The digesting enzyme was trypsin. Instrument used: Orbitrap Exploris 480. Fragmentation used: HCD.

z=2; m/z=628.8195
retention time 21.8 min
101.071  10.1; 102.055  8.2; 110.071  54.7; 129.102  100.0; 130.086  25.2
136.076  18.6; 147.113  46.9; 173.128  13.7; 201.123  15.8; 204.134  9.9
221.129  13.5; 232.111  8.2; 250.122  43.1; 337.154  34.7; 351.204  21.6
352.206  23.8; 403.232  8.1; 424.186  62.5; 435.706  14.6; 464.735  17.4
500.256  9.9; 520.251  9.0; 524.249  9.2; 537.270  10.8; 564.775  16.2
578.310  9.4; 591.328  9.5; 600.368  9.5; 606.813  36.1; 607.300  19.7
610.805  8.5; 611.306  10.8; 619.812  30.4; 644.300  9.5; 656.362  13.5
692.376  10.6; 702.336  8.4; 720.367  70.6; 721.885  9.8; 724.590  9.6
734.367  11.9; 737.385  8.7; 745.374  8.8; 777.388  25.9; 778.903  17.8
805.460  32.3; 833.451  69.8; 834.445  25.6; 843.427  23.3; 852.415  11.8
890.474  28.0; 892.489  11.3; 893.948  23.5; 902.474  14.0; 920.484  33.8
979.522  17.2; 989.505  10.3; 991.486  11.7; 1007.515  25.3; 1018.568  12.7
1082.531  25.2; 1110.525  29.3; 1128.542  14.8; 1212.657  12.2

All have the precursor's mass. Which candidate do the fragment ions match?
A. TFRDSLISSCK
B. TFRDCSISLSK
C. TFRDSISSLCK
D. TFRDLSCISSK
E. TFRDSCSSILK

A (TFRDSLISSCK).

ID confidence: 0.99
Peak labels: 129.102 (y(1)-H2O+), 130.086 (y(1)-NH3+), 147.113 (y(1)+), 173.128 (int(SL-CO)), 201.123 (int(SL)), 221.129 (a(2)+), 232.111 (y(2)-H2O+), 250.122 (y(2)+), 337.154 (y(3)+), 424.186 (y(4)+), 520.251 (b(4)+), 537.270 (y(5)+), 619.812 (prec-H2O++), 692.376 (a(6)+), 720.367 (b(6)+), 737.385 (y(7)+), 805.460 (a(7)+), 833.451 (b(7)+), 852.415 (y(8)+), 892.489 (a(8)+), 902.474 (b(8)-H2O+), 920.484 (b(8)+), 979.522 (a(9)+), 989.505 (b(9)-H2O+), 991.486 (y(9)-NH3+), 1007.515 (b(9)+), 1082.531 (a(10)+), 1110.525 (b(10)+)